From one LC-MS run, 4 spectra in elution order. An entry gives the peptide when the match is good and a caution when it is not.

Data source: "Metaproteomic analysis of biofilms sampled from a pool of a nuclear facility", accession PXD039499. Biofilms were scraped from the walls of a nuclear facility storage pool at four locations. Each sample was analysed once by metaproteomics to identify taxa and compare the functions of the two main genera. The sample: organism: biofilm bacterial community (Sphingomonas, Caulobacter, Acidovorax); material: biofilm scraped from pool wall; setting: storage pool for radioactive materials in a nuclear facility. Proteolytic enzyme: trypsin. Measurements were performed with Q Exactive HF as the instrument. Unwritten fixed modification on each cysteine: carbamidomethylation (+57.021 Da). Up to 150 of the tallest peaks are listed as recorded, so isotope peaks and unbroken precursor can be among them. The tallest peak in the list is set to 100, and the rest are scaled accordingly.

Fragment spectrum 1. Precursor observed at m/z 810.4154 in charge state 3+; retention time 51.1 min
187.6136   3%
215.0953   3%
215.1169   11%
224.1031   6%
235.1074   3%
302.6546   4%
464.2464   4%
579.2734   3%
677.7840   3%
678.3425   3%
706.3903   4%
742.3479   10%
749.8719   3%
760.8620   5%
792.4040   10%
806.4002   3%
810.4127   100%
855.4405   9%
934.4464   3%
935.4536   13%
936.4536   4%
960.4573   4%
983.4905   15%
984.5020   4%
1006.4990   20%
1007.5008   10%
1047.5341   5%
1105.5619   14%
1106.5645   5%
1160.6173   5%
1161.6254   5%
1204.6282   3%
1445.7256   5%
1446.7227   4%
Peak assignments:
706.3903 y6
935.4536 y8
1006.4990 y9
1105.5619 y10
1204.6282 y11
1445.7256 y14
742.3479 b7
855.4405 b8
983.4905 b9
936.4536 y8 isotope
984.5020 b9 isotope
1007.5008 y9 isotope
1106.5645 y10 isotope
1446.7227 y14 isotope
Peptide: AVHYGDVLQPGSVVANDLYTGPR with an M+1 precursor
Reliability: high, 90%

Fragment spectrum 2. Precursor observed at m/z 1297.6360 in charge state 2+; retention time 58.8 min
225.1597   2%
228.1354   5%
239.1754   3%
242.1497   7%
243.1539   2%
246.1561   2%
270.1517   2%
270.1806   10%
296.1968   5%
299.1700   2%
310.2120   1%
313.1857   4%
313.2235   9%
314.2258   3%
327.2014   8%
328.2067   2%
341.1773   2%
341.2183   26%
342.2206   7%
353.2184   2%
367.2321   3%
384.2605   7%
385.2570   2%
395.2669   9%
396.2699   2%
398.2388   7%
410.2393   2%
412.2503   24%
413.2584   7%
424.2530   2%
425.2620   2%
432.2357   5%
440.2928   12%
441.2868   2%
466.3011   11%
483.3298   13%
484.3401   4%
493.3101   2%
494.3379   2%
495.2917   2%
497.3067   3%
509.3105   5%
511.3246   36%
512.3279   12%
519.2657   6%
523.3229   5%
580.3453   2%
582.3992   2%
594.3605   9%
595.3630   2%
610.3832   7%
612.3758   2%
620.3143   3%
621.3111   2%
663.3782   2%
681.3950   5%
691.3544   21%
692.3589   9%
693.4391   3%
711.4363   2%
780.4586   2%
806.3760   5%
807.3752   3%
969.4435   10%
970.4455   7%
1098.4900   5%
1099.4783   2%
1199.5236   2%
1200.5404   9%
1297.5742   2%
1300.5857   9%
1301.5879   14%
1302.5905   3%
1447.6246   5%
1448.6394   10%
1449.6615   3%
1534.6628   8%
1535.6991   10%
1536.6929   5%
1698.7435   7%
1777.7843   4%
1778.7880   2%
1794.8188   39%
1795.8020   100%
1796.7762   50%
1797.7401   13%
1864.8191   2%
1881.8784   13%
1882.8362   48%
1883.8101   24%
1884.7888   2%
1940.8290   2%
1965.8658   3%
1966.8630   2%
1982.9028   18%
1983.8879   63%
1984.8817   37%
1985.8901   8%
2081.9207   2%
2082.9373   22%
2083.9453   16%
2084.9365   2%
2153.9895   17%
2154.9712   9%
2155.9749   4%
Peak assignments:
246.1561 y2
432.2357 y3
519.2657 y4
620.3143 y5
691.3544 y6
806.3760 y7
969.4435 y8
1098.4900 y9
1199.5236 y10
1300.5857 y11
1447.6246 y12
1534.6628 y13
1794.8188 y15
1982.9028 y17
2081.9207 y18
270.1806 b3
327.2014 b4
440.2928 b5
511.3246 b6
610.3832 b7
711.4363 b8
1777.7843 y15-NH3
1864.8191 y16-NH3
1965.8658 y17-NH3
493.3101 b6-H2O
693.4391 b8-H2O
780.4586 b9-H2O
483.3298 a6
582.3992 a7
228.1354 internal AVG
242.1497 internal GLA
341.2183 internal AVGL
243.1539 internal GLA isotope
328.2067 b4 isotope
342.2206 internal AVGL isotope
512.3279 b6 isotope
692.3589 y6 isotope
807.3752 y7 isotope
970.4455 y8 isotope
1301.5879 y11 isotope
1302.5905 y11 2nd isotope
1448.6394 y12 isotope
1778.7880 y15-NH3 isotope
1966.8630 y17-NH3 isotope
2082.9373 y18 isotope
2083.9453 y18 2nd isotope
2084.9365 y18 3rd isotope
Peptide: VAVGLAVTSPYSFTTEYDATSWAR with an M+2 precursor
Reliability: very high, 99%

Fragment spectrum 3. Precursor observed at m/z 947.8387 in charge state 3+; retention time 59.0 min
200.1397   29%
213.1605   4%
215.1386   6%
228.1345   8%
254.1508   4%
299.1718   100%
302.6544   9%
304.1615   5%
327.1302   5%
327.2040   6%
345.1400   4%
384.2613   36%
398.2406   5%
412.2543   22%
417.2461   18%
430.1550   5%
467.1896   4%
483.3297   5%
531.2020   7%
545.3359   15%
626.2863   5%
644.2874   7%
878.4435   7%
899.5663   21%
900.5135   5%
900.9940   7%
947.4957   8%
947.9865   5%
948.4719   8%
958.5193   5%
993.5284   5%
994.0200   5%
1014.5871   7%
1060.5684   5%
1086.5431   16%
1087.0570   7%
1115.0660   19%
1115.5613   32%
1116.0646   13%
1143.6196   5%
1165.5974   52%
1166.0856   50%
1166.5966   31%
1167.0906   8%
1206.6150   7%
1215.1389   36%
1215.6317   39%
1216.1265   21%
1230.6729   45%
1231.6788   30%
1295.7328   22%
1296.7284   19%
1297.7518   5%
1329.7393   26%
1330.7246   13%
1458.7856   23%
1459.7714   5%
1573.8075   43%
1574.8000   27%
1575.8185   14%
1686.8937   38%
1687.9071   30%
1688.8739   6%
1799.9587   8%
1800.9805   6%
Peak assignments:
304.1615 y2
417.2461 y3
545.3359 y4
899.5663 y7
1014.5871 y8
1143.6196 y9
1230.6729 y10
1329.7393 y11
1458.7856 y12
1573.8075 y13
1686.8937 y14
1799.9587 y15
993.5284 y17++
1086.5431 y19++
1115.0660 y20++
1165.5974 y21++
1215.1389 y22++
299.1718 b3
412.2543 b4
1206.6150 y22-NH3++
384.2613 a4
947.4957 precursor+++
200.1397 internal NI-CO
213.1605 internal IV
228.1345 internal NI
327.2040 internal NIV
345.1400 internal TGGE
398.2406 internal ANIV
483.3297 internal QLLK
1115.5613 y20++ isotope
1116.0646 y20++ 2nd isotope
1215.6317 y22++ isotope
1216.1265 y22++ 2nd isotope
1231.6788 y10 isotope
1574.8000 y13 isotope
1687.9071 y14 isotope
Peptide: LANIVTGGEADIIDEVSEDQLLKLER with an M+1 precursor
Reliability: very high, 99%

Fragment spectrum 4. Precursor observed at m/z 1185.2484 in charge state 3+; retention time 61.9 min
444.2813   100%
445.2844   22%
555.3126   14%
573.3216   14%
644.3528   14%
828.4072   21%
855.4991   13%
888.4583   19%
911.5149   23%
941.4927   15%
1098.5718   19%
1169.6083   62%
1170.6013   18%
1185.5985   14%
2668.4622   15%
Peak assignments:
444.2813 y4
573.3216 y5
644.3528 y6
911.5149 y9
1169.6083 y12
828.4072 b9
941.4927 b10
555.3126 y5-H2O
445.2844 y4 isotope
1170.6013 y12 isotope
Peptide: AGLTADLDAIGFNLVGYGCTTCIGNSGPLAEPISK with an M+1 precursor
Reliability: low, 45%
Next best: AGLTADLDAIGFN[Deamidated]LVGYGCTTCIGNSGPLAEPISK, very low, 15%